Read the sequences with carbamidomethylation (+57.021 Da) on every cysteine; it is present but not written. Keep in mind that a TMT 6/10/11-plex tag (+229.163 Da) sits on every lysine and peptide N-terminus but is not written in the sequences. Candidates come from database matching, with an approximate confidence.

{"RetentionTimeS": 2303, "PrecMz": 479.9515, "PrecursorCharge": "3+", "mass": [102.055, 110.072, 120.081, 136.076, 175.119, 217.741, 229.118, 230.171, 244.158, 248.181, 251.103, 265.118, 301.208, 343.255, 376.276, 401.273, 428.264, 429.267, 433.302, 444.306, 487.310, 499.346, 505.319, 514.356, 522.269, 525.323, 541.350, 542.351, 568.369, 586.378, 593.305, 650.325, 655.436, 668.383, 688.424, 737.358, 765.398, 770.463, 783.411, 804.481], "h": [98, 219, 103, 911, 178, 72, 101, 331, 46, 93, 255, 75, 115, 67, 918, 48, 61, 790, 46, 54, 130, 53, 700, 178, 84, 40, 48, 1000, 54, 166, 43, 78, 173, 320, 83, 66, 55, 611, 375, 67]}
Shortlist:
#1 AQLLDYEK [99%]
Mods: only the fixed ones | Formula: C60[13C]8H110N12[15N]2O19 | Matched intensity: 78% | Bonds covered: 7 of 7 | Protein match: Glutamyl aminopeptidase (Enpep, P50123) | Residues: 659-666 | Organism: Rattus norvegicus | Observed mass: 1436.833 Da | Stretches of unproven order: none
Assignments:
102.055	immonium E
136.076	immonium Y
229.118	int LD
230.171	cleaved tag
244.158	y2-H2O++
301.208	b1
376.276	y1
401.273	a2
429.267	b2
487.310	y2-H2O
505.319	y2
514.356	a3
525.323	b3-NH3
542.351	b3
655.436	b4
668.383	y3
765.398	y4-H2O
770.463	b5
783.411	y4

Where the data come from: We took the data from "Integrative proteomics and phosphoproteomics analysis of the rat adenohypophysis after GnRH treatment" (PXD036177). The sample is from Rattus norvegicus. Recorded for this sample: material: adenohypophysis; multiplexed conditions: negative control and GnRH (gonadorelin) treated. Digestion was done with trypsin. Setup: Q Exactive HF, HCD.